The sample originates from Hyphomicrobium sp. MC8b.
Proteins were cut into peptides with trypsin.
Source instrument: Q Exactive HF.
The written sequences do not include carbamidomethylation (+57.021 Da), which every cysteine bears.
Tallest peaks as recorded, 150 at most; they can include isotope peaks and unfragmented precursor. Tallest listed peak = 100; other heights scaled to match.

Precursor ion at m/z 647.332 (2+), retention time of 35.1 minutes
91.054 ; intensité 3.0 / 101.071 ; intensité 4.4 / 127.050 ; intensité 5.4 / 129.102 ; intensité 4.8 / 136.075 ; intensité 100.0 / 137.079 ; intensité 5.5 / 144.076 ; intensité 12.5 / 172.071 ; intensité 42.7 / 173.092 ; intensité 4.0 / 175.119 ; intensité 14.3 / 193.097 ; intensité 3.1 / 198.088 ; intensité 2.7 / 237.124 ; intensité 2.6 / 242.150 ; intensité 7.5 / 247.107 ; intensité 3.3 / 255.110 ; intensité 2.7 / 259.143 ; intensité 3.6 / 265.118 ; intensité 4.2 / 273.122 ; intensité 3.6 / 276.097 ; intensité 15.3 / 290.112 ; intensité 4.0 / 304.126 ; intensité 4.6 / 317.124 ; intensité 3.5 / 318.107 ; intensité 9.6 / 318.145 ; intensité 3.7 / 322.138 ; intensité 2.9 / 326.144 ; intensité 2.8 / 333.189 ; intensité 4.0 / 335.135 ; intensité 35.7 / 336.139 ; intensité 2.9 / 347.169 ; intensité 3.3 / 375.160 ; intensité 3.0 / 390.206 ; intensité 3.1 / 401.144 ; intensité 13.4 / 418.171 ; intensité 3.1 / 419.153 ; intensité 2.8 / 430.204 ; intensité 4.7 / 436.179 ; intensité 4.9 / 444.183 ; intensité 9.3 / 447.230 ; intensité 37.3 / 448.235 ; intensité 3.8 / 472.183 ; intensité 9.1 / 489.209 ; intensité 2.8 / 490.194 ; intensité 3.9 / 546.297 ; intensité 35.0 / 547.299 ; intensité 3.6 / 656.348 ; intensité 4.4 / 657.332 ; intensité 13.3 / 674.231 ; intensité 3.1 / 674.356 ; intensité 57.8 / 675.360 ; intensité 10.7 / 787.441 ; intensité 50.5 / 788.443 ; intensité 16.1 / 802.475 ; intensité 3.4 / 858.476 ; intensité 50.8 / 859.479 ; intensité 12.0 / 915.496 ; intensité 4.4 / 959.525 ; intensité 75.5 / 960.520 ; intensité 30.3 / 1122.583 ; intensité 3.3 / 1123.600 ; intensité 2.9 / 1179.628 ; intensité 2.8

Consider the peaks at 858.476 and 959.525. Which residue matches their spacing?
The match is threonine (T): gap 101.049, residue mass 101.048.

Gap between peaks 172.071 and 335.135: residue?
Taking the difference yields 163.064, in agreement with tyrosine (Y), residue mass 163.063.

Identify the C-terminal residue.
R, that is, arginine.

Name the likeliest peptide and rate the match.
NGYTAIQVGGGTR
Confidence: confident

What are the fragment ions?
101.07,imm(Q)
136.08,imm(Y)
137.08,imm(Y) isotope
144.08,a2
172.07,b2
173.09,int(TA)
175.12,y1
237.12,int(YT-CO)
242.15,int(IQ)
247.11,int(YT-H2O)
259.14,y2-NH3
265.12,int(YT)
304.13,int(GYT-H2O)
317.12,b3-H2O
318.11,b3-NH3
322.14,int(GYT)
333.19,y3
335.14,b3
336.14,b3 isotope
390.21,y4
418.17,b4-H2O
419.15,b4-NH3
430.20,y5-NH3
436.18,b4
447.23,y5
448.24,y5 isotope
489.21,b5-H2O
490.19,b5-NH3
546.30,y6
547.30,y6 isotope
656.35,y7-H2O
657.33,y7-NH3
674.36,y7
675.36,y7 isotope
787.44,y8
788.44,y8 isotope
858.48,y9
859.48,y9 isotope
959.53,y10
960.52,y10 isotope
1122.58,y11

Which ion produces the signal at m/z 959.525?
The peak at m/z 959.525 is assigned to y10, which represents the last 10 residues (TAIQVGGGTR), charge 1+.

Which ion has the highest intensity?
That peak, m/z 136.075, is imm(Y): the immonium ion of tyrosine.

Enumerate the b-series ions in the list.
b2, b3 and b4.

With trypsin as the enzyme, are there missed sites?
No missed sites.